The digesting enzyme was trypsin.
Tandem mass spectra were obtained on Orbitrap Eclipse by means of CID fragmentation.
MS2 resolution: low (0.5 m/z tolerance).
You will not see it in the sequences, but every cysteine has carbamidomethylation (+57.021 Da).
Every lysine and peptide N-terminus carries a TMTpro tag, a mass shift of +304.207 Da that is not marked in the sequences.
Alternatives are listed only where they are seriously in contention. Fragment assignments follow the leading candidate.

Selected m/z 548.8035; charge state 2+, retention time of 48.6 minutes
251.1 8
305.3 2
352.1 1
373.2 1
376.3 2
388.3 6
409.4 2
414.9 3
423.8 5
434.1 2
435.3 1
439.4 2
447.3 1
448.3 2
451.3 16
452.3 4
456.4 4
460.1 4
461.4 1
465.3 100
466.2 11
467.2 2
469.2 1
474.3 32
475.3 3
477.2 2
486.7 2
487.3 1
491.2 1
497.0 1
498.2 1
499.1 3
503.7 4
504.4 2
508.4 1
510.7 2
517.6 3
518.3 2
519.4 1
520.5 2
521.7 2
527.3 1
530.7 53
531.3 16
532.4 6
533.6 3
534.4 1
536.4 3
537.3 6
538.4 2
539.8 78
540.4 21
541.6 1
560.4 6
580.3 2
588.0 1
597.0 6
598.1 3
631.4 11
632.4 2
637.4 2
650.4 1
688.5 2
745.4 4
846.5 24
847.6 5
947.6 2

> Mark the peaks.
y_2 +TM 251.1, y_5 +GGT 466.2, y_6 +A 537.3, b_1 +A 376.3, b_3 +AL 560.4, b_4 +A 631.4, b_6 +GG 745.4, b_7 +T 846.5, precursor-H2O++ 539.8, y_5 M+1 467.2, y_6 M+1 538.4, b_7 M+1 847.6

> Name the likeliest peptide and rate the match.
AALAGGTTM
Est. probability: 99%

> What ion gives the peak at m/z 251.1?
The annotation at m/z 251.1 is y_2, which stands for the last 2 residues (TM), charge 1+.

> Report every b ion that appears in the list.
b1, b3, b4, b6 and b7.

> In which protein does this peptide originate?
Dihydropyrimidinase-related protein 2 (DPYSL2, Q16555), residues 95 to 103; the same sequence is also encoded elsewhere (other genes: 2).

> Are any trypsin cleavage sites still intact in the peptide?
The peptide contains none.